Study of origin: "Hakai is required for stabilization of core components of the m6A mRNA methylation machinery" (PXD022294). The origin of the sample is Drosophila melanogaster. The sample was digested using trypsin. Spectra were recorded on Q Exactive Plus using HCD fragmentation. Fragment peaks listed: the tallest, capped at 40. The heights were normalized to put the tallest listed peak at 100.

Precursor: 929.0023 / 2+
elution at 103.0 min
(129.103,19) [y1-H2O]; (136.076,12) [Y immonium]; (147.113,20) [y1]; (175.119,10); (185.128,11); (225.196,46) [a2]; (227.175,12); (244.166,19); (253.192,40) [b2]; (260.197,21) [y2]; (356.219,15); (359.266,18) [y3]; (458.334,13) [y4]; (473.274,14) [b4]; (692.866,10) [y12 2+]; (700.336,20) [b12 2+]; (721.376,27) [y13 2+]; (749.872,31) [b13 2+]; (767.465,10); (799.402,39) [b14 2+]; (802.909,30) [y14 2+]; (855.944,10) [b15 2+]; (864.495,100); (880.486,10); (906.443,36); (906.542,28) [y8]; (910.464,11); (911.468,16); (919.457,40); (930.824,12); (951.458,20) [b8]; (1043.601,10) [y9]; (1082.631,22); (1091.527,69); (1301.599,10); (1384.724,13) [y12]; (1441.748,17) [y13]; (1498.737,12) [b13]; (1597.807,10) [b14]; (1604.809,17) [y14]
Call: [Delta:H(2)C(2)]-LLYGPDEHPDHVVVIK
Confidence: 65%